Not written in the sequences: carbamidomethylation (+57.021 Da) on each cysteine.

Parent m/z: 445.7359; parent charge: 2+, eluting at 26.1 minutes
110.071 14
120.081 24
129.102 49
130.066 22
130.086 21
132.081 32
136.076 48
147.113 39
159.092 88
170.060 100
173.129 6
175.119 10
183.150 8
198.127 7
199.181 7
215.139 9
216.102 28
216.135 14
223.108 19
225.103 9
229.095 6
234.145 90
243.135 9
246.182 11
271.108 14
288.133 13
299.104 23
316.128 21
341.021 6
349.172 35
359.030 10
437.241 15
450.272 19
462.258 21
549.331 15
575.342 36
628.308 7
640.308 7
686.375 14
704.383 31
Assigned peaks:
- y1 +K, 147.113
- y2 +S, 234.145
- y3 +D, 349.172
- y4 +I, 462.258
- y5 +I, 575.342
- y6 +E, 704.383
- b2 +WE, 316.128
- y1-H2O, 129.102
- y1-NH3, 130.086
- y2-H2O, 216.135
- y6-H2O, 686.375
- a2, 288.133
- internal EI-CO, 215.139
- internal EI, 243.135
- imm W, 159.092
Candidate: WEIIDSK
Confidence in the match: 99%
Share of listed intensity explained: 51%
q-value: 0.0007
Order not fixed by the main ion series: none

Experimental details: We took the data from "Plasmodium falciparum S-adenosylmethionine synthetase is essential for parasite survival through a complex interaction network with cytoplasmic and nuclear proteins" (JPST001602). The sample: organism: Plasmodium falciparum; strain: NF54; extract: streptavidin pull-down of biotinylated proteins; method: nanoLC-MS/MS Orbitrap Exploris 480 DDA positive mode. The digestion used trypsin. The fragments were produced by HCD.